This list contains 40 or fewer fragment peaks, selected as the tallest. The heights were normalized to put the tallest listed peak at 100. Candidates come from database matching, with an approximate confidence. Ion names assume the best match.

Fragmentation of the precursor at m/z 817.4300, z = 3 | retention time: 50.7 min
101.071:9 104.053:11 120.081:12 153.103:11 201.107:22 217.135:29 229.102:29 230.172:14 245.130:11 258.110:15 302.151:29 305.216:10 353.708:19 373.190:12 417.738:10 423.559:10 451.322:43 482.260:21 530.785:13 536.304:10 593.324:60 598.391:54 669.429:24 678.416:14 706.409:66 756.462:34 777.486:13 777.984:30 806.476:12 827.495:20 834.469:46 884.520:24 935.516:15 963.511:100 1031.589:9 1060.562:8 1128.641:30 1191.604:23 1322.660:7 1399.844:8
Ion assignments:
  451.322 y1 +K[TMTpro]
  598.391 y2 +F
  669.429 y3 +A
  756.462 y4 +S
  827.495 y5 +A
  884.520 y6 +G
  1031.589 y7 +F
  1128.641 y8 +P
  536.304 b3 +[TMTpro]-SGS
  593.324 b4 +G
  706.409 b5 +L
  834.469 b6 +Q
  963.511 b7 +E
  1060.562 b8 +P
  1191.604 b9 +M
  678.416 a5
  806.476 a6
  935.516 a7
  201.107 internal-PM-CO
  217.135 internal-PF-CO
  229.102 internal-PM
  245.130 internal-PF
  258.110 internal-QE
  302.151 internal-PFG
  373.190 internal-PFGA
  101.071 Imm-Q
  104.053 Imm-M
  120.081 Imm-F
  305.216 intact tag
Hits:
* [TMTpro]-SGSGLQEPMMPFGASAFK[TMTpro] (99%)
Mods: a TMTpro tag on the N-terminus and a TMTpro tag on K18
Elemental formula: C97[13C]14H174N22[15N]4O31S2
Monoisotopic mass: 2449.2631 Da
Error: +2.1 ppm
Bond coverage: 15 of 17
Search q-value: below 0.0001
Protein match: Serine/threonine-protein kinase PAK 5 (Pak5, Q8C015)
Protein positions: 288-305
Species: Mus musculus

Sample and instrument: Sample: Mus musculus. Experimental condition: material: medial prefrontal cortex. Cleaved with trypsin. Source instrument: Orbitrap Fusion Lumos.